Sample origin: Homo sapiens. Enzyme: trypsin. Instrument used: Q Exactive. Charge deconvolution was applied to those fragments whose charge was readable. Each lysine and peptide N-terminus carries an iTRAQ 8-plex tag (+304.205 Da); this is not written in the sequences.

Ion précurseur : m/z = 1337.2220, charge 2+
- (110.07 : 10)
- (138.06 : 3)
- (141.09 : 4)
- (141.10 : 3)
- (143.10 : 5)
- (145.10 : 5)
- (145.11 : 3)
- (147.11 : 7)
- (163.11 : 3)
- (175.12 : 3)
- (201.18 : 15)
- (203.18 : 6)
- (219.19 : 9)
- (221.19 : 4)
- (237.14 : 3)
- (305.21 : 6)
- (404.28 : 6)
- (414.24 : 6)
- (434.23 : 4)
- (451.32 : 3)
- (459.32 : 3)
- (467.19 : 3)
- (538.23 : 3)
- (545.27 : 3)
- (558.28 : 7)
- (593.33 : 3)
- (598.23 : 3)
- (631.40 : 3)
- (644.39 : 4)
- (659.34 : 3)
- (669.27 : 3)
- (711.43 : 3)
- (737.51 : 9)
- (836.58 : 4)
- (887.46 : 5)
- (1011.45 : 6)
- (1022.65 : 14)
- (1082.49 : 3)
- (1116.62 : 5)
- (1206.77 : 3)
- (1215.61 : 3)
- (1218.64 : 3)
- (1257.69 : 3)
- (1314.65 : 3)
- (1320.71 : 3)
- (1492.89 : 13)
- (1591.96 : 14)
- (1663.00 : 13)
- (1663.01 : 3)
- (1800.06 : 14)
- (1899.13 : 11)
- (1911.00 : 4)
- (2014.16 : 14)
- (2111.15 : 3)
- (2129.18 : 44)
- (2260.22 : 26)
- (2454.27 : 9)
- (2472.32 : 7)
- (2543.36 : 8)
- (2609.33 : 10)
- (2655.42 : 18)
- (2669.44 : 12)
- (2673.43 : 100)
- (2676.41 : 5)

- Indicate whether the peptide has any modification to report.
  Nope.

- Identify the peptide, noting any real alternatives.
  #1 KVADALTNAVAHVDDMPNAL 99%

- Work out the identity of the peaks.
  414.24,y4+
545.27,y5+
1011.45,y9+
1082.49,y10+
737.51,b1+
836.58,b2+
1022.65,b4+
1206.77,b6+
1492.89,b9+
1591.96,b10+
1663.00,b11+
1800.06,b12+
1899.13,b13+
2014.16,b14+
2129.18,b15+
2260.22,b16+
2111.15,b15-H2O+
2454.27,b18-NH3+
2673.43,p+
237.14,int(HV)
467.19,int(HVDD)
110.07,imm. H
305.21,cleaved tag

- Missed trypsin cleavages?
  Total missed: 1 (after K1).